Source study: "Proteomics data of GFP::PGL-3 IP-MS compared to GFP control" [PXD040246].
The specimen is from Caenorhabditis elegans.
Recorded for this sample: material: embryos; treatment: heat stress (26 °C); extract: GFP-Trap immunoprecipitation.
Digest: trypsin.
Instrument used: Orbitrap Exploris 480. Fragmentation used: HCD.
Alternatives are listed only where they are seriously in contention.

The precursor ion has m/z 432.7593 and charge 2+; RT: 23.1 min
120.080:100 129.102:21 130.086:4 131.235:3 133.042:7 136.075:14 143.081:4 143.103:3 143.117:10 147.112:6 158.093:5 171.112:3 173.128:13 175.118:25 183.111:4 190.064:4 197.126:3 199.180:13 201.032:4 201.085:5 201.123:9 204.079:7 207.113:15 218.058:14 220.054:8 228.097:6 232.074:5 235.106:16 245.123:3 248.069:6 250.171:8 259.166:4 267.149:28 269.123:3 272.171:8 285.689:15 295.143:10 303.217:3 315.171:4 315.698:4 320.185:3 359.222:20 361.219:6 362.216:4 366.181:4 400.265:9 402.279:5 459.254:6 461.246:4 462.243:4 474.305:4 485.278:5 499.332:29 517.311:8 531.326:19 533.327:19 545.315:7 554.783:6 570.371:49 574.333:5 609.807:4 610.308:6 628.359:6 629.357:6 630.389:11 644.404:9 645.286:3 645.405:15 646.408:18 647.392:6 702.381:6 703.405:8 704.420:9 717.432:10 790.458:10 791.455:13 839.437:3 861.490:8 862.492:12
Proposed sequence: FFAVKPR
Match confidence: near certain, 99%
Mods: none
Calculated mass: 863.5018 Da
Cleavages seen: 6 of 6
Source protein: Probable N-acetylgalactosaminyltransferase 8 (gly-8, O45293)
Organism: Caenorhabditis elegans
Order not shown by the fragments: none
Fragment annotation:
F immonium: 120.080
y5: 570.371
y4: 499.332
a2: 267.149
y1: 175.118
y6²⁺: 359.222
y5²⁺: 285.689
y6: 717.432
b2: 295.143
y3: 400.265
y2: 272.171
y4²⁺: 250.171
y1-NH3: 158.093
b3: 366.181